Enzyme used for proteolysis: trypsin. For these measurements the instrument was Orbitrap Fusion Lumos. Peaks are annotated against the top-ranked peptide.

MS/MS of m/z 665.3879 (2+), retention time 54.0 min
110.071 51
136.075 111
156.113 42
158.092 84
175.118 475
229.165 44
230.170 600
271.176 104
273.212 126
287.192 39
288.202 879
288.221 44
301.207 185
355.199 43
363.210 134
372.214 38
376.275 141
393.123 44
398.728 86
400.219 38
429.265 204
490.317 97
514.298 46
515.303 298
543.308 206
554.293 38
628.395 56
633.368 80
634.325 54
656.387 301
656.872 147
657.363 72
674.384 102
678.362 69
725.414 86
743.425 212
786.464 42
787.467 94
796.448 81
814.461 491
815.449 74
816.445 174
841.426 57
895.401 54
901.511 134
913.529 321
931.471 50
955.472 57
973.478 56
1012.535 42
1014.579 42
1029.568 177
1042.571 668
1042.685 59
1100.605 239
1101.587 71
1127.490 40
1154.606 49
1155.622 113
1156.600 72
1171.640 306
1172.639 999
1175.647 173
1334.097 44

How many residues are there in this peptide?
Its length is 10 residues.

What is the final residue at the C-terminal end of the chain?
Arginine [R].

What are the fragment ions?
175.118 y1; 288.202 y2; 674.384 y6; 787.467 y7; 901.511 y8; 1029.568 y9; 301.207 b1; 429.265 b2; 543.308 b3; 656.387 b4; 743.425 b5; 814.461 b6; 913.529 b7; 1042.571 b8; 158.092 y1-NH3; 271.176 y2-NH3; 400.219 y3-NH3; 1012.535 y9-NH3; 725.414 b5-H2O; 796.448 b6-H2O; 273.212 a1; 628.395 a4; 786.464 a6; 1014.579 a8; 656.872 parent-NH3++; 230.170 cleaved tag; 657.363 parent-NH3++ iso1

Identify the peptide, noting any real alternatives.
(+229.16)-AQNLSAVEIR (0.99)
Probably mixed in: (+229.16)-GIDYYNK(+229.16) (2+, m/z 665.87): 376.275 y1; 490.317 y2; 515.303 b3; 678.362 b4; 816.445 y4; 841.426 b5; 931.471 y5; 955.472 b6